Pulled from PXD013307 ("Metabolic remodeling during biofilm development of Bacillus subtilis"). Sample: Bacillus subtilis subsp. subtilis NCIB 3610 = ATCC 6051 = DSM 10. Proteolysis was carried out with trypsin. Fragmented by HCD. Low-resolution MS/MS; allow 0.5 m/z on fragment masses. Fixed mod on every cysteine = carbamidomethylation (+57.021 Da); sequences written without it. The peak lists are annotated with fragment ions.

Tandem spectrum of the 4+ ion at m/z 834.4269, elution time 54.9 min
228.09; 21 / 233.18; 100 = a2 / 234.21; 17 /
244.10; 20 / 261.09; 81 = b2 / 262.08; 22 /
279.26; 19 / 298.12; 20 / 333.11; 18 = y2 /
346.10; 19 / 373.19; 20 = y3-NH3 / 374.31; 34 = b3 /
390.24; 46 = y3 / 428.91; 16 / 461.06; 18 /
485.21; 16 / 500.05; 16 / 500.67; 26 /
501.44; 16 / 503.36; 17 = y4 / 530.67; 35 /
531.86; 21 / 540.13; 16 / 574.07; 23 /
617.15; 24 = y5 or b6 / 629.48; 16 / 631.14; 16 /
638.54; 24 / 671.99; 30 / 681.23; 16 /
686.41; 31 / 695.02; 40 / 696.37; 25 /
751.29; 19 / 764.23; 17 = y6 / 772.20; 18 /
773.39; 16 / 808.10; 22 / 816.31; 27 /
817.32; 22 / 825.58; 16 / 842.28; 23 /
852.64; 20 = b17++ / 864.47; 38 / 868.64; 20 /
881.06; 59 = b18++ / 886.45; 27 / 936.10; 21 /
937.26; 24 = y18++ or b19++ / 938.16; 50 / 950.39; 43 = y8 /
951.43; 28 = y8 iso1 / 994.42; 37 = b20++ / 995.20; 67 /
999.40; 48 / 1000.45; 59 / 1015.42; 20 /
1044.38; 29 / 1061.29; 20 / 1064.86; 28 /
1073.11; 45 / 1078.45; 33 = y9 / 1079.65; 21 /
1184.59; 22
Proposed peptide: IFLAGDAAHIHFPAGGQGLNVGLQDAM(+15.99)NLGWK
Match probability: 90%
PTMs: oxidation on M27
Theoretical neutral mass: 3333.6717 Da
Mass error: +2.0 ppm
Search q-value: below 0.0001
From protein: Uncharacterized aromatic compound monooxygenase YhjG (yhjG, O07561)
Position in protein: 277-308
Species: Bacillus subtilis
Precursor neutral mass: 3333.678 Da
Order not shown by the fragments: I1-F2, A4-Q17, L19-N20, V21-L23, D25-A26, M27-N28, W31-K32